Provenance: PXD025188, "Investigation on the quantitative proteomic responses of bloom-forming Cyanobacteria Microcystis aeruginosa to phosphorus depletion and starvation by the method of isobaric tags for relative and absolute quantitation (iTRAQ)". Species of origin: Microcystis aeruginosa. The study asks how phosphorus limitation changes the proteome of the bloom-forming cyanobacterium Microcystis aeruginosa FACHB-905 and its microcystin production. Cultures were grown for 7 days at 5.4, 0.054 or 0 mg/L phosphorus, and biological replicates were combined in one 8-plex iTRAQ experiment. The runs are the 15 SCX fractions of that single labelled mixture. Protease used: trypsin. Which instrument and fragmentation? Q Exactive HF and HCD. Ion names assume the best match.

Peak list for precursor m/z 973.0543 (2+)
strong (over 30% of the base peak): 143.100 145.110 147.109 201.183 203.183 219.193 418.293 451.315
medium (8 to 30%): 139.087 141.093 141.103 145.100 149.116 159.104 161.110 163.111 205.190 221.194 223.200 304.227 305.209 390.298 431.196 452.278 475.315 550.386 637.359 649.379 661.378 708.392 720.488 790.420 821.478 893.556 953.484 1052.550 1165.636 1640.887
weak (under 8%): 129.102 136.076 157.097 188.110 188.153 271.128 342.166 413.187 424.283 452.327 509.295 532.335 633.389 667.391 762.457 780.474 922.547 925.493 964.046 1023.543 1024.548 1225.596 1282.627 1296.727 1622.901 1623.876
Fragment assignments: 305.209 = intact tag, 424.283 = a1, 451.315 = y1, 452.278 = b1, 509.295 = b2, 550.386 = y2, 637.359 = b3, 708.392 = b4, 720.488 = y4, 821.478 = b5, 922.547 = y6, 964.046 = precursor-H2O++, 1023.543 = b7, 1024.548 = b7 13C, 1225.596 = b9, 1282.627 = b10
Leading candidate: (itraq8)-FGQALSDSDGIVK(itraq8)
Confidence in the match: 0.90
Mods: an iTRAQ 8-plex tag on the N-terminus and an iTRAQ 8-plex tag on K13; Elemental formula: C72[13C]14H141N21[15N]2O27; Mass error: +8.4 ppm; Source protein: FAD linked oxidase-like protein (MAE_30070, B0JKP0); Protein positions: 234-246; Organism: Microcystis aeruginosa; Precursor neutral mass: 1944.094 Da